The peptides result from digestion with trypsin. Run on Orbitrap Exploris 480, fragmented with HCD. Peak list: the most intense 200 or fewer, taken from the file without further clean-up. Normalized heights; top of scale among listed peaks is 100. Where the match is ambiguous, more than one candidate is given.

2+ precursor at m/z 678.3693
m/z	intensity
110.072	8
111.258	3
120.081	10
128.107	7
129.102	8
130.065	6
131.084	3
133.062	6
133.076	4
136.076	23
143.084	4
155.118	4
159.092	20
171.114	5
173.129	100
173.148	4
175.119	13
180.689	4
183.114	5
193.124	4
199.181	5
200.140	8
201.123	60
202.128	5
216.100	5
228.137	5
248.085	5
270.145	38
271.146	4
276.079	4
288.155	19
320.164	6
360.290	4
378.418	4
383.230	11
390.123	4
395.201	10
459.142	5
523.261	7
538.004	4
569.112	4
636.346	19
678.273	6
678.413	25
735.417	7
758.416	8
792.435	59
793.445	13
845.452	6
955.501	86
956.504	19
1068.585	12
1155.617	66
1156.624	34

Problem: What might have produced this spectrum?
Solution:
#1 TVSIYGVIQGYR 0.99

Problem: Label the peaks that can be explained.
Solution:
y1 +R 175.119
y3 +GY 395.201
y4 +Q 523.261
y5 +I 636.346
y6 +V 735.417
y7 +G 792.435
y8 +Y 955.501
y9 +I 1068.585
y10 +S 1155.617
b2 +TV 201.123
b3 +S 288.155
b2-H2O 183.114
b3-H2O 270.145
b4-H2O 383.230
a2 173.129
immonium Y 136.076
b2 iso1 202.128
b3-H2O iso1 271.146
y7 iso1 793.445
y8 iso1 956.504
y10 iso1 1156.624